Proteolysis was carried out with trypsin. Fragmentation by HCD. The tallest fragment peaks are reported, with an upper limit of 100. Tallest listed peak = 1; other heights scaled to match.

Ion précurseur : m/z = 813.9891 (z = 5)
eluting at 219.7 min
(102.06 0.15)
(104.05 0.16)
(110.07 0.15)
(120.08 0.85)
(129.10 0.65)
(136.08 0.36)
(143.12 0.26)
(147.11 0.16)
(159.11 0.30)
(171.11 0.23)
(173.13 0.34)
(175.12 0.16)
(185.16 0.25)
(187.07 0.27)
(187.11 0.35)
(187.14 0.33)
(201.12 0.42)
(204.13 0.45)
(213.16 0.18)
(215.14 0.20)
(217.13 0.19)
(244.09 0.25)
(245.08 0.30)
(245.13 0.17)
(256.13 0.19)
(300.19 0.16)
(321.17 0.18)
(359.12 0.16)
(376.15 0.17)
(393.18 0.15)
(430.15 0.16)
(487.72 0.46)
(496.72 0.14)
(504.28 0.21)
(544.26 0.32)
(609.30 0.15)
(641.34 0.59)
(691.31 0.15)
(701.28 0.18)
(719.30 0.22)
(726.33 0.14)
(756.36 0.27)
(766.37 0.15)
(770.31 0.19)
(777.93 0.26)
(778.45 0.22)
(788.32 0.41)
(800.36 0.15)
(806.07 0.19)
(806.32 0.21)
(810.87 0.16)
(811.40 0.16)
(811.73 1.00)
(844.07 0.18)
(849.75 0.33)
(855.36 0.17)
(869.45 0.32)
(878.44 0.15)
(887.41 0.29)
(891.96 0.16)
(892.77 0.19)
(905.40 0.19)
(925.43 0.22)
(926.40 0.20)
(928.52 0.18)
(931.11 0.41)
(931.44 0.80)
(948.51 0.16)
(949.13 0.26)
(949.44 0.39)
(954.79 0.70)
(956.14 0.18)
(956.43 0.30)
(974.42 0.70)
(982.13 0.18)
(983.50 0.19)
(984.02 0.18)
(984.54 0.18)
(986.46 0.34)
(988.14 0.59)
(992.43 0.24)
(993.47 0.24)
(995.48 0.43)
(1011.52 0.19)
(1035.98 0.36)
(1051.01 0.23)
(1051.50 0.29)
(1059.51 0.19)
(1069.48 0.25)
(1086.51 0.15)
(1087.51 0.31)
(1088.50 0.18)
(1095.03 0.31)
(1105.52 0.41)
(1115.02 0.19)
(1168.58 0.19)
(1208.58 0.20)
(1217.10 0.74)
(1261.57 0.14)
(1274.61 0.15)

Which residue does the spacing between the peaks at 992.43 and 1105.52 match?
It works out to 113.09, which fits leucine or isoleucine (L/I) (residue mass 113.08).

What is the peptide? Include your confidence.
  VSN[+0.9840]GAGTMSVSLVADENPFAQGALKSEDC[+57.0215]FILDHGKDGK [0.99]

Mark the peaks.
{"y1": 147.11, "y2": 204.13, "y5": 504.28, "y6": 641.34, "y6²⁺": 321.17, "y7": 756.36, "y8": 869.45, "y14²⁺": 810.87, "y18²⁺": 995.48, "y19²⁺": 1059.51, "y20²⁺": 1095.03, "y21²⁺": 1168.58, "y22²⁺": 1217.10, "y22³⁺": 811.73, "y23³⁺": 849.75, "y24³⁺": 892.77, "y25³⁺": 931.11, "y26³⁺": 954.79, "b2": 187.11, "b8": 719.30, "b10": 905.40, "b11": 992.43, "b12": 1105.52, "y1-H2O": 129.10, "y19-NH3²⁺": 1051.01, "y20-NH3²⁺": 1086.51, "y22-NH3²⁺": 1208.58, "b8-H2O": 701.28, "b9-H2O": 788.32, "b11-H2O": 974.42, "b12-H2O": 1087.51, "b12-NH3": 1088.50, "a2": 159.11, "a8": 691.31, "internal VA-CO": 143.12, "internal VA": 171.11, "internal SL-CO": 173.13, "internal LV-CO": 185.16, "internal AD": 187.07, "internal SL": 201.12, "internal LV": 213.16, "internal PF-CO": 217.13, "internal EN": 244.09, "internal DE": 245.08, "internal PF": 245.13, "internal VSL": 300.19, "internal DEN": 359.12, "imm E": 102.06, "imm M": 104.05, "imm H": 110.07, "imm F": 120.08, "y25³⁺+i": 931.44}

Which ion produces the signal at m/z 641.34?
The m/z 641.34 peak is y6, meaning the last 6 residues (HGKDGK), charge 1+.

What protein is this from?
Gelsolin (GSN, P06396), residues 303 to 341.